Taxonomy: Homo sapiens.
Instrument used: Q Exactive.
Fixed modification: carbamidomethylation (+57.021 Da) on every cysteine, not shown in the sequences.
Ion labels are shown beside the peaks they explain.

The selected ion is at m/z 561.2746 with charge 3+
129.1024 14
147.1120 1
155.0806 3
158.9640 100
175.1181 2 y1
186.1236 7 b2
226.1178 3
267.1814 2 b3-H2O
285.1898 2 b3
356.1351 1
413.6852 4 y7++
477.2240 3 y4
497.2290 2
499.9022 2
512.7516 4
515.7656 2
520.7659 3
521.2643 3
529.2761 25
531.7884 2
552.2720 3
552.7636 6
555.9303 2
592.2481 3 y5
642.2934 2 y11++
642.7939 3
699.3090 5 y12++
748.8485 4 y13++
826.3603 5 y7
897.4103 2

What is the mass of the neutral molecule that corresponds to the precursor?
1680.802 Da, where the mass equals 3 times (m/z − 1.00728).

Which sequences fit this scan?
GKVNKEEAPHDCAAR (very strong, 99%)

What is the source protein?
m7GpppN-mRNA hydrolase (DCP2, Q8IU60), residues 129 to 143.

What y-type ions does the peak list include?
y1, y4, y5, y7, y11, y12 and y13.